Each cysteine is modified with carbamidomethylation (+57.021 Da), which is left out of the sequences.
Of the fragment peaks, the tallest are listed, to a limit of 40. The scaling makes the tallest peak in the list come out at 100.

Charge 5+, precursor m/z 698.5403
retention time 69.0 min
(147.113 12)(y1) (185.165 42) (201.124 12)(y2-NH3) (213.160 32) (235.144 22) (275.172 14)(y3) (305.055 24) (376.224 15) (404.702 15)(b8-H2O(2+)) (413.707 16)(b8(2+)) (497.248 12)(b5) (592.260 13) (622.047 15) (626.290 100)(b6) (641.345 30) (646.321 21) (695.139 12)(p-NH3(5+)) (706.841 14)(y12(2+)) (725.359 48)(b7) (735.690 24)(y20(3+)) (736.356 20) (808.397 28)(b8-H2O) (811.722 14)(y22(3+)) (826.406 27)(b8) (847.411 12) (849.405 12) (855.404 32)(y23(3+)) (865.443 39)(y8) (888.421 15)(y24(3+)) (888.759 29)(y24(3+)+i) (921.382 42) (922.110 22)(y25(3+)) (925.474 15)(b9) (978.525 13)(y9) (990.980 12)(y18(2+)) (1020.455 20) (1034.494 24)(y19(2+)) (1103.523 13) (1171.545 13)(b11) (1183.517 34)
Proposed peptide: RPDAGEVTVMDLHSGGVAHFHCHLGYELQGAK
Est. probability: 0.90
Elemental formula: C151H230N46O46S2
Calculated monoisotopic mass: 3487.6514 Da
Error: +3.9 ppm
Intensity explained: 61%
Bond coverage: 15 of 31
Protein match: Seizure 6-like protein (Sez6l, Q6P1D5)
Residues: 338-369
Precursor neutral mass: 3487.665 Da
Residues whose order the peaks leave open: R1-G5, G15-F20, H21-H23, G25-Q29, G30-A31

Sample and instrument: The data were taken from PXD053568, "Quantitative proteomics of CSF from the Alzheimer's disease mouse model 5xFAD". Biological source: Mus musculus. Conditions of this sample: material: cerebrospinal fluid. Peptides were produced with trypsin as the protease. Tandem mass spectra were obtained on Q Exactive HF by means of HCD fragmentation.